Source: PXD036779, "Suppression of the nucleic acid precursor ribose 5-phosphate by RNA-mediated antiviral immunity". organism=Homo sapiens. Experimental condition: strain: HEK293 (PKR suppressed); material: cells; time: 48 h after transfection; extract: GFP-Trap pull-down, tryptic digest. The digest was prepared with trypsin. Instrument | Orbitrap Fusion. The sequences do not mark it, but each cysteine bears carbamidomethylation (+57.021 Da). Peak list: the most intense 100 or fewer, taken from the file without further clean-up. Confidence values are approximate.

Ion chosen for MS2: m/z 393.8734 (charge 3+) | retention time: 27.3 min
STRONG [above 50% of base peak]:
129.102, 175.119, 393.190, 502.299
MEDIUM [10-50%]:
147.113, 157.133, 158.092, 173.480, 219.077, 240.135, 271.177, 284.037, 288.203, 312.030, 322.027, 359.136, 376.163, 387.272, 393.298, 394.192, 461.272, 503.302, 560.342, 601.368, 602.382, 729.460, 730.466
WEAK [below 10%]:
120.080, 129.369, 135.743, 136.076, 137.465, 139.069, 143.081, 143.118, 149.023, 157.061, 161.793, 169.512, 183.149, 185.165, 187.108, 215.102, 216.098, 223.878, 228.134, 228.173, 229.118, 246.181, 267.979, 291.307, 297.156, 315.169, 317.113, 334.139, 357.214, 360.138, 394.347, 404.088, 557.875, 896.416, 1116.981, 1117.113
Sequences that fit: {"M[Oxidation]SSEKVDVLR": "99%"}
PTMs: oxidation on M1; Monoisotopic mass: 1178.5965 Da; Intensity explained: 35%; Bond coverage: 6 of 9; Source protein: Cystathionine beta-synthase (CBS, P35520); Measured neutral mass: 1178.598 Da; Order taken from the database: M1-E4
Fragment matches: {"175.119": "y1", "502.299": "y4", "601.368": "y5", "387.272": "y3", "288.203": "y2", "158.092": "y1-NH3", "729.460": "y6", "503.302": "y4 isotope", "271.177": "y2-NH3", "730.466": "y6 isotope", "357.214": "int. EKV"}